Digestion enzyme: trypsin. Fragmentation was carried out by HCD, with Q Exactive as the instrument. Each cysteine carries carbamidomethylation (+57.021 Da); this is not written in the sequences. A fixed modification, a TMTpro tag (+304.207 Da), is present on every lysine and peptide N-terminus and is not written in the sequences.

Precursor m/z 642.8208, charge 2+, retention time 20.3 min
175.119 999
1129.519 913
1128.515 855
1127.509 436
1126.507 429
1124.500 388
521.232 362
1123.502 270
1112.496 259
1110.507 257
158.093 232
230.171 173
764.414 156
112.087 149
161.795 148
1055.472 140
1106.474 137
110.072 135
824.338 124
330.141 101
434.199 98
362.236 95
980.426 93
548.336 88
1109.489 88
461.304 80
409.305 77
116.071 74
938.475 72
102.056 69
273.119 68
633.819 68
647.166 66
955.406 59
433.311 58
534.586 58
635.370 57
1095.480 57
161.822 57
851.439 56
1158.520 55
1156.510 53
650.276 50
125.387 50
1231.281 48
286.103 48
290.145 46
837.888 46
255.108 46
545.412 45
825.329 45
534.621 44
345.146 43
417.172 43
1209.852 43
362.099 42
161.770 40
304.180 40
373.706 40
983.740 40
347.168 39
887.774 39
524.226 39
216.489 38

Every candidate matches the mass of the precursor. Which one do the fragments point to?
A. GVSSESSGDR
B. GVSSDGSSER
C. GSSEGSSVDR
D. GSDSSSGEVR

GVSSESSGDR (A). Per candidate, the matched b and y ions number 14 for A, 8 for B, 4 for C and 3 for D.

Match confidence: almost certain
Fragment matches:
102.056 → imm E
112.087 → imm R-NH3
158.093 → y1-NH3
175.119 → y1
273.119 → y2-NH3
290.145 → y2
330.141 → y3-NH3
347.168 → y3
362.236 → b1
417.172 → y4-NH3
433.311 → a2
434.199 → y4
461.304 → b2
521.232 → y5
548.336 → b3
633.819 → precursor-H2O 2+
635.370 → b4
650.276 → y6
764.414 → b5
824.338 → y8
851.439 → b6
938.475 → b7